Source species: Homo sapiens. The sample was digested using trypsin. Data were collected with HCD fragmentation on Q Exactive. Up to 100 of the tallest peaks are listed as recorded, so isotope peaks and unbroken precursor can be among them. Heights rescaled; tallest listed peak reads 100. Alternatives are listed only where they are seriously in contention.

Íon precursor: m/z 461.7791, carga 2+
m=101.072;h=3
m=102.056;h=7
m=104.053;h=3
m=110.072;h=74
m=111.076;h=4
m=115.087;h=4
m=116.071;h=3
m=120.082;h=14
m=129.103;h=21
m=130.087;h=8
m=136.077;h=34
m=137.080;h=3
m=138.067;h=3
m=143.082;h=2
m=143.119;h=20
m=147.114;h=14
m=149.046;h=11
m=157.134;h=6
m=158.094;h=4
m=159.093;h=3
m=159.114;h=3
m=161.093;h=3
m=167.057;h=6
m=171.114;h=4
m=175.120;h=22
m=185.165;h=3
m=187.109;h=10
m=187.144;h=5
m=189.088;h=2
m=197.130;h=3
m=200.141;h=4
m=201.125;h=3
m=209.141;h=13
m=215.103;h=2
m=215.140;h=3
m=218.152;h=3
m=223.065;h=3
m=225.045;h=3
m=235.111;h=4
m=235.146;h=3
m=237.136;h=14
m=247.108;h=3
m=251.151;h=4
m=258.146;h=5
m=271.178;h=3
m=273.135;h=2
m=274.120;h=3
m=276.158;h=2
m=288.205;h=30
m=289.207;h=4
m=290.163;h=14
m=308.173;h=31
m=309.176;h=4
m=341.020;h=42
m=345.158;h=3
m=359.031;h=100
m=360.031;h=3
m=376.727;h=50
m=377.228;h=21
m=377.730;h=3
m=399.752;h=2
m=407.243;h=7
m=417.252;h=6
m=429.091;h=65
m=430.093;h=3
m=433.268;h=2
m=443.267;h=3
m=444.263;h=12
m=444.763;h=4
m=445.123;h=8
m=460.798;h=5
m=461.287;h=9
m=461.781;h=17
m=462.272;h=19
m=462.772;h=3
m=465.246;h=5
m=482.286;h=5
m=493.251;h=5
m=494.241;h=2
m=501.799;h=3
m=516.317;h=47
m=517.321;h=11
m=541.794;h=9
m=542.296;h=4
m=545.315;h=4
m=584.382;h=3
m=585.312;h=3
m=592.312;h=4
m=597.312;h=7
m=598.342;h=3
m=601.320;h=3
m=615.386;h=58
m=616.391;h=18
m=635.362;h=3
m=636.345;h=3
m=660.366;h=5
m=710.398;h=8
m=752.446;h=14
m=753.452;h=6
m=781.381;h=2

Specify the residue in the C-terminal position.
The residue is arginine (R).

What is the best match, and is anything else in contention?
GLHVVEIR 0.99

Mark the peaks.
102.056 is Imm-E; 110.072 is Imm-H; 111.076 is Imm-H M+1; 143.119 is a(2); 158.094 is y(1)-NH3; 171.114 is b(2); 175.120 is y(1); 271.178 is y(2)-NH3; 288.205 is y(2); 289.207 is y(2) M+1; 290.163 is b(3)-H2O; 308.173 is b(3); 309.176 is b(3) M+1; 376.727 is y(6)^2; 377.228 is y(6)^2 M+1; 377.730 is y(6)^2 M+2; 407.243 is b(4); 417.252 is y(3); 433.268 is y(7)^2; 461.781 is p^2; 465.246 is int(HVVE); 516.317 is y(4); 517.321 is y(4) M+1; 615.386 is y(5); 616.391 is y(5) M+1; 752.446 is y(6); 753.452 is y(6) M+1

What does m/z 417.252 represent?
The peak at m/z 417.252 is the ion y(3), which here means the last 3 residues (EIR), charge 1+.